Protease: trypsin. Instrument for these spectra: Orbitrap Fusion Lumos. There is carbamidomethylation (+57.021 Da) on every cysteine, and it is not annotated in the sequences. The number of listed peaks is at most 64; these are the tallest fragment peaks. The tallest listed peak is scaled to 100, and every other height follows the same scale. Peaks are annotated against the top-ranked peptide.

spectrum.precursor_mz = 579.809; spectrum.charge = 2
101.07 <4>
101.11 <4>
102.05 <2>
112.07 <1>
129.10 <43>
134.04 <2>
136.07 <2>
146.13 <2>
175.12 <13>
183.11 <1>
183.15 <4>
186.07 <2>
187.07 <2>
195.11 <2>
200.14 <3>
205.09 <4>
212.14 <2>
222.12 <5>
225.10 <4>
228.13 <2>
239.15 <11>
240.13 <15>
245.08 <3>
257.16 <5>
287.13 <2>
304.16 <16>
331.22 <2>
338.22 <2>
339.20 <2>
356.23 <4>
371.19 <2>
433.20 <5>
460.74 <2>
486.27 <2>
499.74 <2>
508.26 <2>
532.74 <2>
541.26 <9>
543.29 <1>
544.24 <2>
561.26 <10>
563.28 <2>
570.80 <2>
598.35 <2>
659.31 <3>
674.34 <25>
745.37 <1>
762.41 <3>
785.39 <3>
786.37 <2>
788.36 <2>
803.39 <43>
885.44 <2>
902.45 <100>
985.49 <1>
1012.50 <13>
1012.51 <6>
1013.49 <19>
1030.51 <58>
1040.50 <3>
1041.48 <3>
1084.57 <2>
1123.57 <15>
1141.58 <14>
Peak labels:
175.12	y1 +R
304.16	y2 +E
433.20	y3 +E
561.26	y4 +Q
674.34	y5 +L
803.39	y6 +E
902.45	y7 +V
1030.51	y8 +Q
257.16	b2 +KQ
356.23	b3 +V
598.35	b5 +EL
287.13	y2-NH3
544.24	y4-NH3
1012.50	y8-H2O
1013.49	y8-NH3
239.15	b2-H2O
240.13	b2-NH3
338.22	b3-H2O
339.20	b3-NH3
101.11	a1
570.80	p-H2O++
200.14	internal-QV-CO
228.13	internal-QV
371.19	internal-ELQ
101.07	imm. Q
102.05	imm. E
Possible sequences:
1. KQVELQEER [0.99]
Elemental formula: C48H83N15O18 | Intensity explained: 69% | Cleavages seen: 8 of 8 | Measured neutral mass: 1157.603 Da | Order taken from the database: none